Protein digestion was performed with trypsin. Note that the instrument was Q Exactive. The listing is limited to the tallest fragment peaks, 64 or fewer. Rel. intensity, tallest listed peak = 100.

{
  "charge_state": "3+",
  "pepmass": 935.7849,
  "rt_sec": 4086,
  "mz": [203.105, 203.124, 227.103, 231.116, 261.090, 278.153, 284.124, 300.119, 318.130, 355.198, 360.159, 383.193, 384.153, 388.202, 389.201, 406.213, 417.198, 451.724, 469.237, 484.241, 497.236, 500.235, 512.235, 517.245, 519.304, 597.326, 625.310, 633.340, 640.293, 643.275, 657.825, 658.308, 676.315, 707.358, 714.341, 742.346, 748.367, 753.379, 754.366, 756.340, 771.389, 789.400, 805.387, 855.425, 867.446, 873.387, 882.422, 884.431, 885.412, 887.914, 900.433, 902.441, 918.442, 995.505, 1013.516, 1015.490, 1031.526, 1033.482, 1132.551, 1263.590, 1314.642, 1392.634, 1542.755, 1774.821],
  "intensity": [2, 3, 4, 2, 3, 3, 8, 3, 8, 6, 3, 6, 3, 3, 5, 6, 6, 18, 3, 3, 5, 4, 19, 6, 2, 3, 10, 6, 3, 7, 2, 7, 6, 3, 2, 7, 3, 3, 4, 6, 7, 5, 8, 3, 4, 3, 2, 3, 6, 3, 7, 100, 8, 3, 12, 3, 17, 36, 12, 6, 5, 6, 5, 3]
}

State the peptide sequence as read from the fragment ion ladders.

The neutral mass calculated from the precursor m/z 935.7849 and charge 3+ is 2804.333 Da.

Start at 19.018 (water plus a proton) and follow the y series from the C-terminus:
y2 278.153: +259.135 = a gap that fits K + M (order open)
y3 406.213: +128.060 = Q
y5 633.340: +227.127 = a gap that fits A + R, or L/I + N, or Q + V (order open)
y6 748.367: +115.027 = D
y7 805.387: +57.020 = G
y8 902.441: +97.054 = P
y9 1033.482: +131.041 = M
y10 1132.551: +99.069 = V
y11 1263.590: +131.039 = M
y12 1392.634: +129.044 = E
y 1774.821: +382.187 = an open gap
Last y ion to MH+: 1030.52 = an open gap

In the b series, reading runs from the N-terminus and begins at a proton (1.007):
b2 203.105: +202.098 = a mass that would fit T + T
b3 318.130: +115.025 = D
b4 417.198: +99.068 = V
b 676.315: +259.117 = a gap that fits C(+57.02) + V, or K + M, or M + Q (order open)
b 789.400: +113.085 = L/I
b 918.442: +129.042 = E
b 1031.526: +113.084 = L/I
b 1314.642: +283.116 = a gap that fits P + W (order open)
b 1542.755: +228.113 = a gap that fits D + L/I, or E + V, or M + P (order open)

b 1314.642 plus y 1392.634 differs from the neutral mass plus two protons by 99.07 = V

These steps get as far as {202.098}DV{259.117}LEL{283.116}VEMVMPGD{227.127}Q{259.135}, leaving the gaps open. Leu and Ile weigh the same, so both are written L.

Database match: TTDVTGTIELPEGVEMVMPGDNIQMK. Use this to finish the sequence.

TT weighs 202.095, for the gap of 202.098.
TGT weighs 259.117, for the gap of 259.117.
PEG weighs 283.117, for the gap of 283.116.
NI weighs 227.127, for the gap of 227.127.
MK weighs 259.135, for the gap of 259.135.
Peptide mass: 2804.328 Da (calculated).

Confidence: near certain, 99%
Labelled peaks:
203.11 b2+
203.12 MV-CO internal
227.10 PE internal
231.12 MV internal
261.09 EM internal
278.15 y2+
284.12 PEG internal
300.12 b3-H2O+
318.13 b3+
360.16 VEM internal
383.19 PEGV internal
384.15 PGDN internal
388.20 y3-H2O+
389.20 a4+
406.21 y3+
417.20 b4+
451.72 y8++
469.24 ELPE internal
497.24 PGDNI internal
500.24 b5-H2O+
512.24 PEGVE internal
517.25 y9++
633.34 y5+
643.28 PEGVEM internal
658.31 b7-H2O+
676.32 b7+
748.37 y6+
771.39 b8-H2O+
789.40 b8+
805.39 y7+
884.43 y8-H2O+
885.41 y8-NH3+
887.91 y16++
900.43 b9-H2O+
902.44 y8+
918.44 b9+
1013.52 b10-H2O+
1031.53 b10+
1033.48 y9+
1132.55 y10+
1263.59 y11+
1314.64 b13+
1392.63 y12+
1542.76 b15+
1774.82 y16+